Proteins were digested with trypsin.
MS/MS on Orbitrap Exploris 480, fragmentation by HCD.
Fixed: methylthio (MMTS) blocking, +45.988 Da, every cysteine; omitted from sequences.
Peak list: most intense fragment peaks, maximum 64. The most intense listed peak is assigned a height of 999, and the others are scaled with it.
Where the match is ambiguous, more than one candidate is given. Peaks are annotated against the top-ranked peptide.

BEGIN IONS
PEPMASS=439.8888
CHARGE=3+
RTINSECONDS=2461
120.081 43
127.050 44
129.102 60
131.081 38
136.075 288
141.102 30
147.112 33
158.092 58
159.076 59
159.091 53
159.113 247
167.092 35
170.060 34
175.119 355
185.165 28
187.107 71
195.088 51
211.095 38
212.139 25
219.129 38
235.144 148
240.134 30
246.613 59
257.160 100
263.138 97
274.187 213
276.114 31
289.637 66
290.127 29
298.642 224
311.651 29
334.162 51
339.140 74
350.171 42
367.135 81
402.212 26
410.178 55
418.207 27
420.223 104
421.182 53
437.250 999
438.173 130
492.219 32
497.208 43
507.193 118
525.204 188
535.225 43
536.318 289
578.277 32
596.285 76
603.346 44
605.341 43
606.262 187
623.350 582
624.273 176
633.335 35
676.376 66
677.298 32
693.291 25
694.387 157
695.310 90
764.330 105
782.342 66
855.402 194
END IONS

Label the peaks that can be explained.
175.119 y1, 274.187 y2, 437.250 y3, 219.129 y3^2, 536.318 y4, 623.350 y5, 694.387 y6, 367.135 b4, 438.173 b5, 525.204 b6, 624.273 b7, 695.310 b8, 782.342 b9, 158.092 y1-NH3, 257.160 y2-NH3, 420.223 y3-NH3, 605.341 y5-H2O, 676.376 y6-H2O, 507.193 b6-H2O, 606.262 b7-H2O, 677.298 b8-H2O, 764.330 b9-H2O, 339.140 a4, 410.178 a5, 497.208 a6, 131.081 int. AS-CO, 159.076 int. AS, 159.113 int. SV-CO, 167.092 int. GH-CO, 187.107 int. SV, 195.088 int. GH, 235.144 int. VY-CO, 263.138 int. VY, 350.171 int. SVY, 136.075 immonium Y

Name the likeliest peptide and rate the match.
#1 GDGHASVASVYVR (confidence 99%)

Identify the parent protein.
MalT-like TPR region domain-containing protein (MARPO_0056s0120, A0A2R6WUZ1), residues 132 to 144.